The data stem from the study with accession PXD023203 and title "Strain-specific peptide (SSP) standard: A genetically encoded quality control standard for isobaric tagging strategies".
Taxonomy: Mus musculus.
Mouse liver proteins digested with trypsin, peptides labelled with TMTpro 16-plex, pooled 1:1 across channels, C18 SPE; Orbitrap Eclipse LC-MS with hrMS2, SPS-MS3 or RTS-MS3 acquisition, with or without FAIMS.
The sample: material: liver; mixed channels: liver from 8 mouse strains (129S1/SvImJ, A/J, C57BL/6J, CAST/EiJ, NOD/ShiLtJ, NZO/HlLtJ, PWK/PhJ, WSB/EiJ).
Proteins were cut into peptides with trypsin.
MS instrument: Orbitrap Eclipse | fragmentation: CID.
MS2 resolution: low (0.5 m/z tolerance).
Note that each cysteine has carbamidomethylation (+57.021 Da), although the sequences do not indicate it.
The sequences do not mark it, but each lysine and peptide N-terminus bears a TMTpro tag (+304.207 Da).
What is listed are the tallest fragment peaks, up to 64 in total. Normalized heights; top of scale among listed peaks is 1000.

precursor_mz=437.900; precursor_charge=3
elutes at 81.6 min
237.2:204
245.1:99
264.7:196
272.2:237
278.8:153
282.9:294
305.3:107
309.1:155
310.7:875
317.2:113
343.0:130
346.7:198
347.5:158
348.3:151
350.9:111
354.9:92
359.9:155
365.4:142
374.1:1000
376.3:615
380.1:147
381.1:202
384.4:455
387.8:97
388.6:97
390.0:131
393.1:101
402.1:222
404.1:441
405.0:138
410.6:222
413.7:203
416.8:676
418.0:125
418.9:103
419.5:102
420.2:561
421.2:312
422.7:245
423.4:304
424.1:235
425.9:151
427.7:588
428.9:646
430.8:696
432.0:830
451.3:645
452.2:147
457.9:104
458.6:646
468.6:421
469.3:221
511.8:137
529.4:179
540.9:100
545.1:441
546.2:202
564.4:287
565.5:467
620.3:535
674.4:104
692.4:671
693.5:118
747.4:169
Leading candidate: APM(+15.99)FSWPR
Confidence: 99%
Also possible: none
PTMs: oxidation on M3
Bond coverage: 6 of 7
Protein match: Carbamoyl-phosphate synthase [ammonia], mitochondrial (Cps1, Q8C196)
Location: 1310-1317
Species: Mus musculus
Order taken from the database: P7-R8
Peak annotations:
237.2:204 = none
245.1:99 = none
264.7:196 = none
272.2:237 = y2
278.8:153 = none
282.9:294 = none
305.3:107 = none
309.1:155 = none
310.7:875 = none
317.2:113 = none
343.0:130 = none
346.7:198 = y5²⁺
347.5:158 = none
348.3:151 = none
350.9:111 = none
354.9:92 = none
359.9:155 = none
365.4:142 = none
374.1:1000 = none
376.3:615 = b1
380.1:147 = none
381.1:202 = none
384.4:455 = b4²⁺
387.8:97 = none
388.6:97 = none
390.0:131 = none
393.1:101 = none
402.1:222 = none
404.1:441 = none
405.0:138 = none
410.6:222 = none
413.7:203 = none
416.8:676 = none
418.0:125 = none
418.9:103 = none
419.5:102 = none
420.2:561 = y6²⁺
421.2:312 = none
422.7:245 = none
423.4:304 = none
424.1:235 = none
425.9:151 = none
427.7:588 = b5²⁺
428.9:646 = none
430.8:696 = none
432.0:830 = p-H2O³⁺
451.3:645 = none
452.2:147 = none
457.9:104 = none
458.6:646 = none
468.6:421 = y7²⁺
469.3:221 = none
511.8:137 = none
529.4:179 = none
540.9:100 = none
545.1:441 = none
546.2:202 = none
564.4:287 = none
565.5:467 = none
620.3:535 = b3
674.4:104 = none
692.4:671 = y5
693.5:118 = y5 M+1
747.4:169 = none